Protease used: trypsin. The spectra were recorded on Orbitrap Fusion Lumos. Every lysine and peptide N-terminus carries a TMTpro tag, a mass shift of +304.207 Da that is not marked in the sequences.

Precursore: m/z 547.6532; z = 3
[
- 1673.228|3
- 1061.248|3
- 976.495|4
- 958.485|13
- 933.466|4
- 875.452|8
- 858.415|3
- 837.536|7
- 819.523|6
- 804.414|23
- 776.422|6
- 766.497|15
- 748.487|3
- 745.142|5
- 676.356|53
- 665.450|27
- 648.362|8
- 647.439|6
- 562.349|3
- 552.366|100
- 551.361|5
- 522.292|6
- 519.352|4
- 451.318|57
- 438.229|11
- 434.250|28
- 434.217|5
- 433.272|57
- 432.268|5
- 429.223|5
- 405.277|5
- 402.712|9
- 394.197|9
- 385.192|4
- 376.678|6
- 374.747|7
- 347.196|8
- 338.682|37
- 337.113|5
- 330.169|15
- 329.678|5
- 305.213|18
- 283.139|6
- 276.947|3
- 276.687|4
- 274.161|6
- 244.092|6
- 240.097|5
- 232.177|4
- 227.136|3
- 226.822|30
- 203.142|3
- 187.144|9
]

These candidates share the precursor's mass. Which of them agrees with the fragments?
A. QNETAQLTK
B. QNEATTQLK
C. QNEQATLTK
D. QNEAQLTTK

Choice C (QNEQATLTK).

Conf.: 99%
Matched peaks: 244.092 NE internal, 276.687 y(2)++, 305.213 whole tag, 374.747 y(4)-H2O++, 405.277 a(1), 433.272 b(1), 451.318 y(1), 552.366 y(2), 647.439 y(3)-H2O, 648.362 a(3), 665.450 y(3), 676.356 b(3), 748.487 y(4)-H2O, 766.497 y(4), 776.422 a(4), 804.414 b(4), 819.523 y(5)-H2O, 837.536 y(5), 875.452 b(5), 958.485 b(6)-H2O, 976.495 b(6)